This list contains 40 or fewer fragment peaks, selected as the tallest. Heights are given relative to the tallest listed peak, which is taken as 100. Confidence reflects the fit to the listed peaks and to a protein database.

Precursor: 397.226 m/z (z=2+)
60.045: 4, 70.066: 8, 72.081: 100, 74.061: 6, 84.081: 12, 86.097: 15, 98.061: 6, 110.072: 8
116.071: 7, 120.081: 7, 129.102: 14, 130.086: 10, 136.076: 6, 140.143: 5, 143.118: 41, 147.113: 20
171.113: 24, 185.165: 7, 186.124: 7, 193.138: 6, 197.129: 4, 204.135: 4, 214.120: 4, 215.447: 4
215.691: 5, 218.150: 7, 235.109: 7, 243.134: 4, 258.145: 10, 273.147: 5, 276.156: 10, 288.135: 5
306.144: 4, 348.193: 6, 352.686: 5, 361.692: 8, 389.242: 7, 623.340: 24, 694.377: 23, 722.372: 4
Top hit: VASFLEK (99%)
Modifications: none
Elemental formula: C37H60N8O11
Monoisotopic mass: 792.4382 Da
Bonds covered: 6 of 6
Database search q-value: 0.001
Protein match: MutS protein homolog 5 (MSH5, Q12175)
Position in protein: 361-367
Taxon: Saccharomyces cerevisiae
Measured neutral mass: 792.437 Da
Order not fixed by the main ion series: none
Explained peaks:
60.045: 4 imm. S, 70.066: 8 n/a, 72.081: 100 imm. V, 74.061: 6 n/a, 84.081: 12 imm. K-NH3, 86.097: 15 imm. L/I, 98.061: 6 n/a, 110.072: 8 n/a
116.071: 7 n/a, 120.081: 7 imm. F, 129.102: 14 y1-H2O, 130.086: 10 y1-NH3, 136.076: 6 n/a, 140.143: 5 n/a, 143.118: 41 a2, 147.113: 20 y1
171.113: 24 b2, 185.165: 7 n/a, 186.124: 7 n/a, 193.138: 6 n/a, 197.129: 4 n/a, 204.135: 4 n/a, 214.120: 4 n/a, 215.447: 4 n/a
215.691: 5 n/a, 218.150: 7 n/a, 235.109: 7 int. SF, 243.134: 4 int. LE, 258.145: 10 b3, 273.147: 5 n/a, 276.156: 10 y2, 288.135: 5 int. ASF-H2O
306.144: 4 int. ASF, 348.193: 6 int. SFL, 352.686: 5 n/a, 361.692: 8 n/a, 389.242: 7 y3, 623.340: 24 y5, 694.377: 23 y6, 722.372: 4 n/a

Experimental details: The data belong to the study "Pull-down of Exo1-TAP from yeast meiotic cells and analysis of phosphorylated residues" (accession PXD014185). The sample was taken from Saccharomyces cerevisiae. Cleaved with trypsin. The peptide ions were fragmented by HCD; the mass spectrometer was Q Exactive HF-X.